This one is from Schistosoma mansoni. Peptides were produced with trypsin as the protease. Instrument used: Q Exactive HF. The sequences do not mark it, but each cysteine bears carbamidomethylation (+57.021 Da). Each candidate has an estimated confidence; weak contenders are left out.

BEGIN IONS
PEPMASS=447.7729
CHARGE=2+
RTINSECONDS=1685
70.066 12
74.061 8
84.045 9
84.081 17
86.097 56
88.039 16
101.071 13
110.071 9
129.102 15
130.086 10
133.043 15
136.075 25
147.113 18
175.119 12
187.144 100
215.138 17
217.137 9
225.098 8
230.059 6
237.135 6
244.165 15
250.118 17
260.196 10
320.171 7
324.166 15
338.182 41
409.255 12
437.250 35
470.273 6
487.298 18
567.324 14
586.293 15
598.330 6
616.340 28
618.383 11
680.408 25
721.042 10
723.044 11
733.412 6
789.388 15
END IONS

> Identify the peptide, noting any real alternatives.
TIISHVPK 99%

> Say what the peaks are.
187.144 a2, 86.097 imm(L/I), 338.182 int ISH, 437.250 int ISHV, 680.408 y6, 147.113 y1, 84.081 imm(K-NH3), 215.138 b2, 324.166 int SHV, 129.102 y1-H2O, 244.165 y2, 567.324 y5, 70.066 imm(P), 130.086 y1-NH3, 110.071 imm(H), 74.061 a1, 225.098 int SH, 320.171 int ISH-H2O, 237.135 int HV

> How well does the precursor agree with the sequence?
Computed m/z 447.7740, giving -2.5 ppm error.

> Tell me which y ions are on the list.
y1, y2, y5 and y6.